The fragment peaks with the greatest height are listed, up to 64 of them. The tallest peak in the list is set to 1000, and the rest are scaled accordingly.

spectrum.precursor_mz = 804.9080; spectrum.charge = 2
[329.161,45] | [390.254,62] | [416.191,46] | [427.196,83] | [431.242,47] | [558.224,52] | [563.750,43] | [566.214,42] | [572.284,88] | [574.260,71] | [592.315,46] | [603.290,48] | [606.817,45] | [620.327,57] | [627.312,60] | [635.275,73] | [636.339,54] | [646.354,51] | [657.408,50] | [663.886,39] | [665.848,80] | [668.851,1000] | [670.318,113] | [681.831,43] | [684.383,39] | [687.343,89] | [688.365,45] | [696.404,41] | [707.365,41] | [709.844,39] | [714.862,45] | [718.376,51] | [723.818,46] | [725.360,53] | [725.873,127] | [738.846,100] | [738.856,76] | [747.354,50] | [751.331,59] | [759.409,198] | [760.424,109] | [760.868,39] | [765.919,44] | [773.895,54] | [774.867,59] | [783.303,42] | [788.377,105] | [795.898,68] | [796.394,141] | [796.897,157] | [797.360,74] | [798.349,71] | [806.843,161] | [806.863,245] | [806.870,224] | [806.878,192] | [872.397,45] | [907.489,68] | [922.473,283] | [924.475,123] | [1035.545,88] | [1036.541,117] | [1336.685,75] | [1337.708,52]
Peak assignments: 759.409 [y6] | 922.473 [y7] | 1035.545 [y8] | 620.327 [y10^2] | 1336.685 [y11] | 668.851 [y11^2] | 725.873 [y12^2] | 427.196 [b5] | 574.260 [b6] | 687.343 [b7] | 670.318 [b7-NH3] | 795.898 [parent-H2O^2] | 796.394 [parent-NH3^2] | 416.191 [int(NPGF)] | 796.897 [parent-NH3^2 isotope]
Top candidate: GTNPGFLYQQNTIR
ID confidence: firm
Alternative assignments: -
Modifications: none; Theoretical neutral mass: 1607.8056 Da; Precursor error: -2.6 ppm; Explained intensity: 43%; Bonds covered: 7 of 13

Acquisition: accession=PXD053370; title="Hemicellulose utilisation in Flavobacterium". Sample from Flavobacterium sp. F52. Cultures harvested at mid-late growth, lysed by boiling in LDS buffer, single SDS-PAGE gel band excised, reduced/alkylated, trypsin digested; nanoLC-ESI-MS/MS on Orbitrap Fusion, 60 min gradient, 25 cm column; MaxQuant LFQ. The sample: strain: DSM2064 (UW101); material: whole cells; medium: minimal A medium with xyloglucan. Enzyme used for proteolysis: trypsin. The peptides were measured on Orbitrap Fusion.